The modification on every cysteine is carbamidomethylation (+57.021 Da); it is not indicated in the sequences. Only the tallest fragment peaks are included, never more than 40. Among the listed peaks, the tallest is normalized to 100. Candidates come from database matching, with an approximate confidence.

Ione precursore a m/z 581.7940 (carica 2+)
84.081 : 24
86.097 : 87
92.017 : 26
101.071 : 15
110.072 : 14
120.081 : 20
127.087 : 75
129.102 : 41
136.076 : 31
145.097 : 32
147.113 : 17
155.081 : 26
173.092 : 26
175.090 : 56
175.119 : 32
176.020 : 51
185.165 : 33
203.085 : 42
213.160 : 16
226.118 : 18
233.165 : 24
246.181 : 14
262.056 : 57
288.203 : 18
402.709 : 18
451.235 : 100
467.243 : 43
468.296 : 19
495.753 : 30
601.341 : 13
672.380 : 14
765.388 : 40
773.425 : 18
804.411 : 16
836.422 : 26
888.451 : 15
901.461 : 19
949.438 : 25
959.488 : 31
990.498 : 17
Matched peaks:
ion	m/z
y1 +R	175.12
y2 +L	288.20
y6	765.39
y7 +A	836.42
y8^2 +P	467.24
y9 +G	990.50
y9^2	495.75
b2 +TA	173.09
b2-H2O	155.08
a2	145.10
internal AGP	226.12
imm. L/I	86.10
imm. Q	101.07
imm. Y	136.08
Potential peptides: {"TAGPAGYQELR": "99%"}
Molecular formula: C50H79N15O17 | Share of listed intensity explained: 36% | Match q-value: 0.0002 | Source protein: Dienelactone hydrolase domain-containing protein (NEMVEDRAFT_v1g164392, A7RZ37) | Taxon: Nematostella vectensis | Residues the ladder does not order: T1-A2, G6-E9

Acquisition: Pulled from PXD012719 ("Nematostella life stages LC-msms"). Taxonomy: Nematostella vectensis. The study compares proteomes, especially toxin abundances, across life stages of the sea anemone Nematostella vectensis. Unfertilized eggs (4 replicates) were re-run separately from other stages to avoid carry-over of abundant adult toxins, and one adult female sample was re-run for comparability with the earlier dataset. The digestion used trypsin. Mass spectrometer Q Exactive, fragmentation HCD.